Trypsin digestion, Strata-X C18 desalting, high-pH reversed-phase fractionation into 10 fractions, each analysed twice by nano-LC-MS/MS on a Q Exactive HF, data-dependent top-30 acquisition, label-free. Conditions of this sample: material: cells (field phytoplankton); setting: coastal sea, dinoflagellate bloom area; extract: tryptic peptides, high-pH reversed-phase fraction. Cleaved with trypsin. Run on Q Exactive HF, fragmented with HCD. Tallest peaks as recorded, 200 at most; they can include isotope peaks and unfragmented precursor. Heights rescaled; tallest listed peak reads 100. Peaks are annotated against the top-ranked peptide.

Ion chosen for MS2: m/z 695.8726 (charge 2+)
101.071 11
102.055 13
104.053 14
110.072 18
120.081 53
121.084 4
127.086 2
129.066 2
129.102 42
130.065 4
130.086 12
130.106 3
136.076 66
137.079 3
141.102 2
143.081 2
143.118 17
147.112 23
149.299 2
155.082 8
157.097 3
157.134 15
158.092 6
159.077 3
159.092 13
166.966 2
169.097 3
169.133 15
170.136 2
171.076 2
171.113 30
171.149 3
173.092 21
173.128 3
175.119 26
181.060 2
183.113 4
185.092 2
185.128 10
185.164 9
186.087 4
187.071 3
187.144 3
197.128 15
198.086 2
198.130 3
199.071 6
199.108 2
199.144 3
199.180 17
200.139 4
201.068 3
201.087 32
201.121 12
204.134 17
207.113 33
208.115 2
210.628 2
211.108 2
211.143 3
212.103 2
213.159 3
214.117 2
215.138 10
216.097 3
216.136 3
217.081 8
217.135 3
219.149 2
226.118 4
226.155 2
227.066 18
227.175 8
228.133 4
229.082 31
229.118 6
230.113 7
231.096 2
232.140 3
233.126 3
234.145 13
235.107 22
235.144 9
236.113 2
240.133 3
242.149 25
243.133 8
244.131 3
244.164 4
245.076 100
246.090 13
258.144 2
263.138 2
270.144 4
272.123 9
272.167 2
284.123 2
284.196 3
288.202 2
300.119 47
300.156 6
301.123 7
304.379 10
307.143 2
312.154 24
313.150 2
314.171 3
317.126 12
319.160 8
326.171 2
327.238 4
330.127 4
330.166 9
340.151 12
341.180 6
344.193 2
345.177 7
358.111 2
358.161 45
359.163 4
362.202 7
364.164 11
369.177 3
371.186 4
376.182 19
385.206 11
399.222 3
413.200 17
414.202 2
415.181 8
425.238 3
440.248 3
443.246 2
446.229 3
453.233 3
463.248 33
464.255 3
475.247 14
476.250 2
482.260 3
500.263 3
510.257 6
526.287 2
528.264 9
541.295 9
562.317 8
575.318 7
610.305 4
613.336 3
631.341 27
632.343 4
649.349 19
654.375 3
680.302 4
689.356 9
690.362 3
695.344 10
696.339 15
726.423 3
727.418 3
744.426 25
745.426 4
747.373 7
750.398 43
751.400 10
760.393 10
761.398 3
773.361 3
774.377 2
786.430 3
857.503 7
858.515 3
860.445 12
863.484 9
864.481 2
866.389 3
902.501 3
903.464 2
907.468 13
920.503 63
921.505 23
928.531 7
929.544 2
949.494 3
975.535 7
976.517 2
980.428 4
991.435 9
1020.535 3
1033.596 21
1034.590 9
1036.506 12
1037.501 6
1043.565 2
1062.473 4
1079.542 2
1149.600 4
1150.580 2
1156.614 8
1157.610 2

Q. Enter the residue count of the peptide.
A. A total of 13 residues.

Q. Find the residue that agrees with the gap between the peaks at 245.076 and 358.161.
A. Here the gap is 113.085, a match for leucine or isoleucine (L/I) with its residue mass of 113.084.

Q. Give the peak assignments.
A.
- 147.11: y1
- 234.15: y2
- 362.20: y3
- 463.25: y4
- 562.32: y5
- 649.35: y6
- 750.40: y7
- 863.48: y8
- 920.50: y9
- 1033.60: y10
- 245.08: b2
- 358.16: b3
- 528.26: b5
- 129.10: y1-H2O
- 130.09: y1-NH3
- 216.14: y2-H2O
- 344.19: y3-H2O
- 345.18: y3-NH3
- 446.23: y4-NH3
- 902.50: y9-H2O
- 903.46: y9-NH3
- 227.07: b2-H2O
- 340.15: b3-H2O
- 453.23: b4-H2O
- 510.26: b5-H2O
- 102.06: a1
- 217.08: a2
- 330.17: a3
- 284.20: internal-IIG
- 399.22: internal-DIIG
- 101.07: imm(Q)
- 130.11: y1-H2O M+1
- 359.16: b3 M+1
- 464.26: y4 M+1
- 751.40: y7 M+1
- 864.48: y8 M+1
- 921.51: y9 M+1

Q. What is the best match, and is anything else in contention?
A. EDIIGITSVTQSK
Conf.: 99%

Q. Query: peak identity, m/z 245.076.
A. m/z: 245.076 | Ion: b2 | Description: the first 2 residues (ED), charge 1+

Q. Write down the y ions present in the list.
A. y1, y2, y3, y4, y5, y6, y7, y8, y9 and y10.

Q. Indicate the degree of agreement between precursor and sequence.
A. The error is -3.2 ppm relative to the theoretical m/z of 695.8748.